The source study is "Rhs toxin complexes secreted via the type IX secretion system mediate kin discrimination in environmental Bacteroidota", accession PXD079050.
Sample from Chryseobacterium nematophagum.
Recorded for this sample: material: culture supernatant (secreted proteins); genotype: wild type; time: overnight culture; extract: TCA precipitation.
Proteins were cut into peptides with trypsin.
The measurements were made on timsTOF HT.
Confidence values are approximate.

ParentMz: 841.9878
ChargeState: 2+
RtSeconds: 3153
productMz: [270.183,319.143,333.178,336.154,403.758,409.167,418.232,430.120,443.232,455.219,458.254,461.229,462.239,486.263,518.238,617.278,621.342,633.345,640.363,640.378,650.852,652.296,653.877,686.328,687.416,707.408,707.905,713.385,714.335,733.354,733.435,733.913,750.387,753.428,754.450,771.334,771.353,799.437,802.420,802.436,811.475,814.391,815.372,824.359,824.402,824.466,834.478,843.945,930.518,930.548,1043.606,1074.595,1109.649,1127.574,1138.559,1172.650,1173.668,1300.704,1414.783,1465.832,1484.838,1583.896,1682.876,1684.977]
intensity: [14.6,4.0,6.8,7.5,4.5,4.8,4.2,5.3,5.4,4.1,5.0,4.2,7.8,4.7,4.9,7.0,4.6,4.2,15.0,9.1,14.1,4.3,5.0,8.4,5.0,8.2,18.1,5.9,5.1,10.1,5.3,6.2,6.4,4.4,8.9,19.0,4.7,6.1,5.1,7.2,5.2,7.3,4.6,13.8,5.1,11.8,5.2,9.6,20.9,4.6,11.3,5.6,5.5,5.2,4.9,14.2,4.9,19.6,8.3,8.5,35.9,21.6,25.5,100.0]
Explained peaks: b3 (270.183) | y3 (333.178) | y4-H2O (443.232) | y4 (461.229) | b6 (640.363) | y11^2 (650.852) | y6 (687.416) | y12^2 (707.408) | y13-H2O^2 (733.913) | y7 (802.436) | y8 (930.518) | y9 (1043.606) | b10 (1109.649) | y10 (1172.650) | y11 (1300.704) | b13 (1465.832) | y13 (1484.838) | y14 (1583.896)
Candidates, best first:
#1 VVAIQEIKDLLQDAK | 99%
Mods: none; Matched intensity: 35%; Backbone bonds with an ion: 13 of 14